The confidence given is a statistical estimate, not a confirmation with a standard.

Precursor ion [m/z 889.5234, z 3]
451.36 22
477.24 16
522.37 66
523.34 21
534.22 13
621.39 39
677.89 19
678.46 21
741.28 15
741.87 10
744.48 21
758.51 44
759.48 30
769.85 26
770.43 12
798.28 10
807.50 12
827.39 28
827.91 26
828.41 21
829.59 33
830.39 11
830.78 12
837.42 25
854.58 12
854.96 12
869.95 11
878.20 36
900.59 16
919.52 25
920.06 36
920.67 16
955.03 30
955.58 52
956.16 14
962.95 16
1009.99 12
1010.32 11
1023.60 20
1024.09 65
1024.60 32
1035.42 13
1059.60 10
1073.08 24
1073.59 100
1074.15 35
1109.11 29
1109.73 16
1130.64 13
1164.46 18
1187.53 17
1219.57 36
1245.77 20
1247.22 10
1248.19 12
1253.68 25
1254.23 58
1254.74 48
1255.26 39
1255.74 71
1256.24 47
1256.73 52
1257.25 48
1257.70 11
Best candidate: [+304.2071]-GDK[+304.2071]FQAVANNLAAHVAK[+304.2071] (confidence 0.99)
Explained intensity: 35% | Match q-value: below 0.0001 | From protein: Elongation factor Ts (tsf, A0A291QGI1) | Residues: 88-104 | Taxon: Streptomyces formicae | Order taken from the database: G1-D2, K3-Q5, A8-N9
Fragment assignments: b15^2 (1073.59), b6 (1255.74), y2 (522.37), y4 (758.51), y3 or y9^2 (621.39), y5 (829.59), b13^2 (955.03), b16^2 (1109.11), b10^2 (827.39), b12^2 (919.52), y1 (451.36), y2 iso1 (523.34), b14^2 (1023.60), b7^2 (677.89), b2 (477.24), y6 (900.59), b9^2 (770.43), y12^2 (741.87)

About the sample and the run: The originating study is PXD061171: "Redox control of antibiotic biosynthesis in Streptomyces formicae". The sample was taken from Streptomyces formicae. Conditions of this sample: material: whole-cell biomass; medium: SFM agar; time: 5 days growth. Protease: trypsin. The spectra come from Orbitrap Eclipse, and fragmentation was by CID. MS2 resolution: low (0.5 m/z tolerance).